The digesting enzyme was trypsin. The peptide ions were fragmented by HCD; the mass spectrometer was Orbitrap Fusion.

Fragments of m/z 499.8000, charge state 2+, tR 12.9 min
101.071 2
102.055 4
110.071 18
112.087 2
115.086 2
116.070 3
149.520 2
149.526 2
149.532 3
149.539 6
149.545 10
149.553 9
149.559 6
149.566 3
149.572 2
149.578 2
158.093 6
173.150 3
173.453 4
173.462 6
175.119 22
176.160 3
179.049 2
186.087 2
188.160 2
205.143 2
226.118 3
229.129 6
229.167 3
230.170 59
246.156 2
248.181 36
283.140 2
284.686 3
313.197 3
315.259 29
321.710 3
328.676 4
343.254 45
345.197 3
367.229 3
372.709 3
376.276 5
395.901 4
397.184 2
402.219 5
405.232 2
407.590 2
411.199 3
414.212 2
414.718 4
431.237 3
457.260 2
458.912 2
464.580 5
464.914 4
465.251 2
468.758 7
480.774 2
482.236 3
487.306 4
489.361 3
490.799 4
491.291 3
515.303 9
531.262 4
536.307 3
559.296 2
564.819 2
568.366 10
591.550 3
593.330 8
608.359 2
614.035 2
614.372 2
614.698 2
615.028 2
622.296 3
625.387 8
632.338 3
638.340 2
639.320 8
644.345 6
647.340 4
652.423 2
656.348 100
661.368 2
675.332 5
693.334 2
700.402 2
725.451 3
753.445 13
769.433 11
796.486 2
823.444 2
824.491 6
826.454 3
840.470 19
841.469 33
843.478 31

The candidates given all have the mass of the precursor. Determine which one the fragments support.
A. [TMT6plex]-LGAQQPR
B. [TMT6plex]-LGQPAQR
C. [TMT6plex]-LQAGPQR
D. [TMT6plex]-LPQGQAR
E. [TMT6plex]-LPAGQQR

D
Totals of matched b and y ions: 5 for A, 6 for B, 7 for C, 10 for D and 8 for E.

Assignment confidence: 99%
Annotated peaks: 656.35 -> y6 | 230.17 -> tag ion | 343.25 -> b1 | 315.26 -> a1 | 175.12 -> y1 | 753.45 -> b5 | 568.37 -> b3 | 625.39 -> b4 | 639.32 -> y6-NH3 | 229.13 -> y2-NH3 | 158.09 -> y1-NH3 | 328.68 -> y6++ | 490.80 -> precursor-H2O++ | 491.29 -> precursor-NH3++ | 431.24 -> y4 | 482.24 -> int PQGQA | 725.45 -> a5 | 411.20 -> int PQGQ | 559.30 -> y5 | 112.09 -> immonium R-NH3 | 246.16 -> y2 | 414.21 -> y4-NH3 | 101.07 -> immonium Q | 608.36 -> b4-NH3 | 283.14 -> int PQG